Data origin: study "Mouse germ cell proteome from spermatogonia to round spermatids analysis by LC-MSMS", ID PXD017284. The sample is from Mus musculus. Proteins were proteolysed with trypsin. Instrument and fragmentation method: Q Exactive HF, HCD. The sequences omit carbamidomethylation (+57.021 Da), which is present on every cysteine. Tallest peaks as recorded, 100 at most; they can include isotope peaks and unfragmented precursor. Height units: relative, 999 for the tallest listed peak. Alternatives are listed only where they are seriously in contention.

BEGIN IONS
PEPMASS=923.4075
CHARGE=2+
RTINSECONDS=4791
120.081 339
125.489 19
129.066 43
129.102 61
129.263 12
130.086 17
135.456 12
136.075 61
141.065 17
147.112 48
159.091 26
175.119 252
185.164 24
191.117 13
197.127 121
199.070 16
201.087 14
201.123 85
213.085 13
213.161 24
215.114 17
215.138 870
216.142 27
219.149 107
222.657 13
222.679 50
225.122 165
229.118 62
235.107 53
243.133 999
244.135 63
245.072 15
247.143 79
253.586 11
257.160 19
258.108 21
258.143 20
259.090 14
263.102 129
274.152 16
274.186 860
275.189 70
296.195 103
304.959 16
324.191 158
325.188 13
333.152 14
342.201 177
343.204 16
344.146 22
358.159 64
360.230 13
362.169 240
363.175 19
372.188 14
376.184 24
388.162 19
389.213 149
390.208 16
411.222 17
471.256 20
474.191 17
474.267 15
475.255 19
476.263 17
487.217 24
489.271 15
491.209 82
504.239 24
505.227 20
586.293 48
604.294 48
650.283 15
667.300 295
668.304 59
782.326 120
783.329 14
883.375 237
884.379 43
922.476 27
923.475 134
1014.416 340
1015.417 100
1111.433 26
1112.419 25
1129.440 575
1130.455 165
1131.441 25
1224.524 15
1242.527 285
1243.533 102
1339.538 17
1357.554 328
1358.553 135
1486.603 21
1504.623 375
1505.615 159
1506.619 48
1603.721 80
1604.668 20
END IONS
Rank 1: ELVFDIDMTDYDDVR
Probability: 0.99
Other candidates: none in contention
Molecular formula: C80H120N18O30S | Bonds covered: 13 of 14 | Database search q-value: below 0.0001 | Organism: Mus musculus | Observed mass: 1844.800 Da
Ion assignments: Imm-F 120.081; Imm-Y 136.075; y1 175.119; LV-CO internal 185.164; DI-CO internal 201.123; LV internal 213.161; a2 215.138; a2 13C 216.142; VF-CO internal 219.149; b2-H2O 225.122; DI internal 229.118; FD-CO internal 235.107; b2 243.133; b2 13C 244.135; VF internal 247.143; y2-NH3 257.160; FD internal 263.102; y2 274.186; y2 13C 275.189; b3-H2O 324.191; b3 342.201; b3 13C 343.204; DID internal 344.146; LVF internal 360.230; VFD internal 362.169; VFD internal 13C 363.175; y3-NH3 372.188; FDI internal 376.184; y3 389.213; b4-H2O 471.256; LVFD internal 475.255; y4-NH3 487.217; b4 489.271; FDID internal 491.209; y4 504.239; b5 604.294; y5-NH3 650.283; y5 667.300; y5 13C 668.304; y6 782.326; y6 13C 783.329; y7 883.375; y7 13C 884.379; y8 1014.416; y8 13C 1015.417; y9-H2O 1111.433; y9-NH3 1112.419; y9 1129.440; y10-H2O 1224.524; y10 1242.527; y10 13C 1243.533; y11-H2O 1339.538; y11 1357.554; y11 13C 1358.553; y12-H2O 1486.603; y12 1504.623; y12 13C 1505.615; y12 13C2 1506.619